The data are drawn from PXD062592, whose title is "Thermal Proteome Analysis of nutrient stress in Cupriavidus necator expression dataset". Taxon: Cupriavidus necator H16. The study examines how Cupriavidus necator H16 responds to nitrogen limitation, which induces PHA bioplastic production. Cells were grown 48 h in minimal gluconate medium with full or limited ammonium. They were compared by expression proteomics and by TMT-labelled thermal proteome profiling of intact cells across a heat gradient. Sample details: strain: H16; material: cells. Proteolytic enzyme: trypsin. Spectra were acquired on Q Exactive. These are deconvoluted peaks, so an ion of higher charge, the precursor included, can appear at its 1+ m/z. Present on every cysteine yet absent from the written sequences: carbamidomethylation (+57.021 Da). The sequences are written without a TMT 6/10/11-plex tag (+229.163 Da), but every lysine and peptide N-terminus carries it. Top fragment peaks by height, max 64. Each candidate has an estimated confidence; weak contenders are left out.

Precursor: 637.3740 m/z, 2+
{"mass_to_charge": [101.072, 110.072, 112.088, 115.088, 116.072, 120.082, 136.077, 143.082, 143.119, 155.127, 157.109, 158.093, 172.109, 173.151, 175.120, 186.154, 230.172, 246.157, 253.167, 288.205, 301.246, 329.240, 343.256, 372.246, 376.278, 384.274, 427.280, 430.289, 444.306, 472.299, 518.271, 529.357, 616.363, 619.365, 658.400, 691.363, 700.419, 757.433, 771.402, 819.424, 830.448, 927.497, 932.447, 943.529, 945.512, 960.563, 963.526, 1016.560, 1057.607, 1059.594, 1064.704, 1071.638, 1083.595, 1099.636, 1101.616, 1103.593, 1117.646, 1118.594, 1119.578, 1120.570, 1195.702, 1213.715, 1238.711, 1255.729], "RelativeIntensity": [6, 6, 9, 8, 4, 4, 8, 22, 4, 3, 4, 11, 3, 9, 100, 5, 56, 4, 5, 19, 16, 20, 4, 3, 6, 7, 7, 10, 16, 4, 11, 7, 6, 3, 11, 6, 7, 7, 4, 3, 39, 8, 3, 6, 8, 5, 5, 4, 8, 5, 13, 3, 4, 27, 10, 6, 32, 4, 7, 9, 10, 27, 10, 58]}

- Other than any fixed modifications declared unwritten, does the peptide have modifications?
  None.

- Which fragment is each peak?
  112.09 is immonium R-NH3, 157.11 is y1-H2O, 158.09 is y1-NH3, 175.12 is y1, 230.17 is whole tag, 301.25 is a1, 329.24 is b1, 427.28 is y3-NH3, 430.29 is b2, 444.31 is y3, 529.36 is b3, 658.40 is b4, 830.45 is b6, 927.50 is y8-H2O, 943.53 is b7, 945.51 is y8, 1071.64 is a8, 1099.64 is b8

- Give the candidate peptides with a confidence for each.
  VTVEGDLRR - 99%

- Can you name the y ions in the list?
  y1, y3 and y8.